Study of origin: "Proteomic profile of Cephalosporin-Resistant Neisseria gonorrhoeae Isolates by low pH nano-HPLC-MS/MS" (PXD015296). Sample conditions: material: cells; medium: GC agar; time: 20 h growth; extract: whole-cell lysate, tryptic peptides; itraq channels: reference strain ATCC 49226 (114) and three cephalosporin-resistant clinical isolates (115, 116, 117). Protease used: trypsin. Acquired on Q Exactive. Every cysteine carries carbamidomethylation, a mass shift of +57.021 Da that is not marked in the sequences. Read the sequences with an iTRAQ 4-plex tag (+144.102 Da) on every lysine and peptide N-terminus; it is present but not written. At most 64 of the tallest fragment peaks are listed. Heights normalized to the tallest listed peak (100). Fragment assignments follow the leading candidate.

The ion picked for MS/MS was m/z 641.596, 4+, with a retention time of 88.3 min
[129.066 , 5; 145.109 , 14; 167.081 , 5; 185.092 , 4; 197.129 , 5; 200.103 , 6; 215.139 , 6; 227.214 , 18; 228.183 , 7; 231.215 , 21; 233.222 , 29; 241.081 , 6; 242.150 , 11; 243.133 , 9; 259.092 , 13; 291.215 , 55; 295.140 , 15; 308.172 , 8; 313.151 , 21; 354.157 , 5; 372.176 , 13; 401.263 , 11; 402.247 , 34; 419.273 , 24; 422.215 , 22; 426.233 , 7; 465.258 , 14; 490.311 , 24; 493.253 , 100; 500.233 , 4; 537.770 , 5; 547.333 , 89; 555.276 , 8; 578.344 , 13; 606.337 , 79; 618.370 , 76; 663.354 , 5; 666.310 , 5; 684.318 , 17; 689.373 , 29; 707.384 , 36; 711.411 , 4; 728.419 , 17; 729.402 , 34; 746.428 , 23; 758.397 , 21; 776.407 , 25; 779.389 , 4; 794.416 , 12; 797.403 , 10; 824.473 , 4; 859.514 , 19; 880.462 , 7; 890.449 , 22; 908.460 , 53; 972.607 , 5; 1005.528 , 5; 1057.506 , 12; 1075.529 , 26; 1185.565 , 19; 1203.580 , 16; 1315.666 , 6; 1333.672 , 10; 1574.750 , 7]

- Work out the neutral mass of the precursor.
  2562.355 Da [(m/z − 1.00728) × 4].

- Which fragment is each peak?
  {"291.215": "y1 +K", "419.273": "y2 +Q", "490.311": "y3 +A", "547.333": "y4 +G", "618.370": "y5 +A", "746.428": "y6 +Q", "859.514": "y7 +L", "308.172": "b1 +Y", "422.215": "b2 +N", "493.253": "b3 +A", "606.337": "b4 +L", "707.384": "b5 +T", "794.416": "b6 +S", "908.460": "b7 +N", "401.263": "y2-H2O", "402.247": "y2-NH3", "729.402": "y6-NH3", "689.373": "b5-H2O", "776.407": "b6-H2O", "890.449": "b7-H2O", "1203.580": "b10-NH3", "1315.666": "b11-H2O", "1574.750": "b13-NH3", "465.258": "a3", "578.344": "a4", "880.462": "a7", "129.066": "int AG", "167.081": "int PS-H2O", "185.092": "int PS", "197.129": "int LT-H2O", "200.103": "int QA", "215.139": "int LT", "241.081": "int EE-H2O", "242.150": "int QI", "243.133": "int IE", "259.092": "int EE", "295.140": "int PSQ-H2O", "313.151": "int PSQ", "372.176": "int IEE", "426.233": "int PSQI", "500.233": "int QIEE", "555.276": "int PSQIE", "684.318": "int PSQIEE", "145.109": "whole tag"}

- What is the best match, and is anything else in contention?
  YNALTSNPSQIEEILQAGAQK
Confidence: confident

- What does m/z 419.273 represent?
  The peak at m/z 419.273 is assigned to y2, which represents the last 2 residues (QK), charge 1+.

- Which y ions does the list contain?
  y1, y2, y3, y4, y5, y6 and y7.